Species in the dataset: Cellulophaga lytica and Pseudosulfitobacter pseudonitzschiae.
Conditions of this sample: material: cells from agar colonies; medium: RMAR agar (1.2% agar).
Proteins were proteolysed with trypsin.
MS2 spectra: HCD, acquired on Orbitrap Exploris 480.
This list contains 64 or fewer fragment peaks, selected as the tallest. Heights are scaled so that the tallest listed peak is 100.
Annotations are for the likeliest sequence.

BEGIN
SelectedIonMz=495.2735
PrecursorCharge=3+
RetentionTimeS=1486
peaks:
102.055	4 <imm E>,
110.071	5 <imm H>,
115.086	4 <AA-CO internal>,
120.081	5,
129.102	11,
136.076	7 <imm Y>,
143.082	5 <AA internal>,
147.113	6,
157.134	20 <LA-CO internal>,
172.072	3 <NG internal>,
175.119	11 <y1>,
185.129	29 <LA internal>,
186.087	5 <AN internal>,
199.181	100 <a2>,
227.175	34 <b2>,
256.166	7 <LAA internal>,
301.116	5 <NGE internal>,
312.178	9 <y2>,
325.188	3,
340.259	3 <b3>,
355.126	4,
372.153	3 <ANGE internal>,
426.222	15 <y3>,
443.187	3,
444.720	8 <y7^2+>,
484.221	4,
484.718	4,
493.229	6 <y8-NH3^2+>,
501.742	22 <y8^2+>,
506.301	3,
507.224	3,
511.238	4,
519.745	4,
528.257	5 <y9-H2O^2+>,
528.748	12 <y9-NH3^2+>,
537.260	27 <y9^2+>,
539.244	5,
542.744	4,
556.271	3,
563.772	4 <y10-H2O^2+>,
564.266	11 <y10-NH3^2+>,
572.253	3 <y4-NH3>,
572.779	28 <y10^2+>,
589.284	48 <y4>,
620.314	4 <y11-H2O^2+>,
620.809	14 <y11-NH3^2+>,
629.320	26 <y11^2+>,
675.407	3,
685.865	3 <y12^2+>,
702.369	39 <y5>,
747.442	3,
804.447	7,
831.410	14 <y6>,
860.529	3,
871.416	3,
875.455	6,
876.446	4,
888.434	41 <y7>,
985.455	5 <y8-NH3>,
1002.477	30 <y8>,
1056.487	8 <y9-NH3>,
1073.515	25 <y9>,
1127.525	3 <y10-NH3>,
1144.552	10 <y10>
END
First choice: LILAANGEIYNHR (confidence 99%)
Mods: none; Chemical formula: C66H106N20O19; Precursor mass error: +2.9 ppm; Share of listed intensity explained: 88%; Bonds covered: 12 of 12; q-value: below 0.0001; Source protein: asparagine synthase (glutamine-hydrolyzing) (Celly_2290, F0RGB9); Protein positions: 70-82; Order taken from the database: none